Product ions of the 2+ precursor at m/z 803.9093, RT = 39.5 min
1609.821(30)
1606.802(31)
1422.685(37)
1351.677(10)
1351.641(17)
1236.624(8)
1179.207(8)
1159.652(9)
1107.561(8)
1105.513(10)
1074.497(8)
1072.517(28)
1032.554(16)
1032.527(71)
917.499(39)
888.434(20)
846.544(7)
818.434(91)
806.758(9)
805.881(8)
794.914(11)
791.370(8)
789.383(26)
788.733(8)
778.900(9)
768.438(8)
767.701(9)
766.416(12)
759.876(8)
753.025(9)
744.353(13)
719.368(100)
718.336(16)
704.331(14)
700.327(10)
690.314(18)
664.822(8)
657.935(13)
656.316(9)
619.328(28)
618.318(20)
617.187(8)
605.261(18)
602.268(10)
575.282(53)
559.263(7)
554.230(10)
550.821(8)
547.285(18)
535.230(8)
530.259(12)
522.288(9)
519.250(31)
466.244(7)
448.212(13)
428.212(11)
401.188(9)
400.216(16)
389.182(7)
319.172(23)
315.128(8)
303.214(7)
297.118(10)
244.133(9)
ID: ALADGFDVVTVAEGSR - very strong
Calculated monoisotopic mass: 1605.7999 Da
Error: +2.6 ppm
Intensity explained: 58%
Protein: Chitooligosaccharide deacetylase (hfsH, A0A0H3C9Z1)
Position in protein: 238-253
Organism: Caulobacter vibrioides
Residues whose order the peaks leave open: A1-L2, G14-R16
Marked peaks: [(719.368, "y(7)"), (818.434, "y(8)"), (1032.527, "y(10)"), (575.282, "b(6)"), (917.499, "y(9)"), (1422.685, "y(14)"), (1606.802, "parent"), (519.250, "y(5)"), (789.383, "b(8)"), (319.172, "y(3)"), (618.318, "y(6)"), (888.434, "b(9)"), (547.285, "a(6)"), (690.314, "b(7)"), (1351.641, "y(13)"), (400.216, "a(5)"), (448.212, "y(4)"), (428.212, "b(5)"), (794.914, "parent-H2O(2+)"), (759.876, "y(15)-NH3(2+)"), (1236.624, "y(12)")]

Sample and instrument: Taxon: Caulobacter vibrioides NA1000. Conditions of this sample: strain: NA1000; material: whole cells. Digest: trypsin. The spectra were recorded on timsTOF Pro.